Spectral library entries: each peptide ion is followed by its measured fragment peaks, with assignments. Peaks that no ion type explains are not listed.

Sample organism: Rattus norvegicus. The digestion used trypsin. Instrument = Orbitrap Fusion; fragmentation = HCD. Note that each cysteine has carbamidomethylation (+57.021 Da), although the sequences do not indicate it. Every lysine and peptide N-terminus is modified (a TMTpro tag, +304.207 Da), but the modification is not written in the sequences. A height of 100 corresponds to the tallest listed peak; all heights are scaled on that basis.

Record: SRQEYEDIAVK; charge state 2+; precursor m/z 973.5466
<pre>
305.215; 13% [tag ion]
392.246; 4% [b1]
451.320; 45% [y1]
548.348; 12% [b2]
550.389; 13% [y2]
606.794; 11% [b7^2]
621.426; 9% [y3]
648.411; 2% [a3]
659.379; 3% [b3-NH3]
663.337; 2% [b8^2]
676.406; 7% [b3]
734.510; 16% [y4]
777.454; 10% [a4]
788.423; 7% [b4-NH3]
805.449; 21% [b4]
951.486; 3% [b5-NH3]
965.035; 3% [parent-NH3^2]
968.511; 3% [b5]
1069.557; 6% [a6]
1080.526; 2% [b6-NH3]
1097.554; 15% [b6]
1194.568; 2% [b7-H2O]
1195.555; 14% [b7-NH3]
1212.581; 100% [b7]
1308.640; 3% [b8-NH3]
1325.661; 7% [b8]
1368.710; 8% [a9]
1379.674; 4% [b9-NH3]
1396.701; 7% [b9]
1467.774; 17% [a10]
1495.773; 9% [b10]
</pre>
Assignment confidence: 0.99

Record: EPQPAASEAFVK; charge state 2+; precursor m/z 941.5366
<pre>
169.097; 5% [int PA]
226.118; 18% [int PQ]
240.134; 8% [int PAA]
305.214; 47% [tag ion]
406.262; 38% [a1]
434.257; 100% [b1]
451.320; 100% [y1]
465.246; 5% [int PQPAA]
531.309; 6% [b2]
550.388; 23% [y2]
631.373; 11% [a3]
659.368; 23% [b3]
697.456; 21% [y3]
768.495; 15% [y4]
827.458; 5% [b5]
897.536; 5% [y5]
898.493; 6% [b6]
984.566; 7% [y6]
1055.603; 5% [y7]
</pre>
Assignment confidence: 0.90